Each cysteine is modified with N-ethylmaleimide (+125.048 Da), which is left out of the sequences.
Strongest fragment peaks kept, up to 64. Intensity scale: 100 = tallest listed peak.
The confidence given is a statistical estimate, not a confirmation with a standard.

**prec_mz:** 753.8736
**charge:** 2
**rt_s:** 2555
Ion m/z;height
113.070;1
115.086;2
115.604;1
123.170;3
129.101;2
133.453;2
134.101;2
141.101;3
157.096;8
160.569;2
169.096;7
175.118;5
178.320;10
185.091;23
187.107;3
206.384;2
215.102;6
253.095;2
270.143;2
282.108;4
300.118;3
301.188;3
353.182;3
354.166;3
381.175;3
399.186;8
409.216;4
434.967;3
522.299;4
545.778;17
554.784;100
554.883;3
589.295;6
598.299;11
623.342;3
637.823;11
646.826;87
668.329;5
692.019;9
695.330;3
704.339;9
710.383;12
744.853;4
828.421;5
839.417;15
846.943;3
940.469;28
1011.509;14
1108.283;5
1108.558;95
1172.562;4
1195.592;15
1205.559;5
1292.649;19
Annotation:
141.101	int. PA-CO
157.096	int. PS-CO
169.096	int. PA
175.118	y1+
185.091	int. PS
187.107	a2+
215.102	b2+
270.143	int. PAT
282.108	int. DPS-H2O
300.118	int. DPS
353.182	int. PSPA
381.175	b4-H2O+
399.186	b4+
409.216	y3+
522.299	y4+
545.778	y10-H2O++
554.784	y10++
589.295	y11-H2O++
598.299	y11++
623.342	y5+
637.823	y12-H2O++
646.826	y12++
668.329	b7+
695.330	y13-H2O++
704.339	y13++
710.383	y6+
839.417	y7+
940.469	y8+
1011.509	y9+
1108.558	y10+
1195.592	y11+
1292.649	y12+
Candidate sequences: {"VDPSPATESTLAYR": "99%"}
Calculated mass: 1505.7362 Da
Matched intensity: 88%
Cleavages seen: 12 of 13
Observed mass: 1505.733 Da
Residues whose order the peaks leave open: A12-Y13

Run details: The study's record names Yarrowia lipolytica and Rhodotorula toruloides. Sample details: strain: IFO0880; material: cells; method: label-free data-dependent acquisition, Orbitrap Fusion Lumos. Digested with trypsin. How were the ions fragmented? By HCD.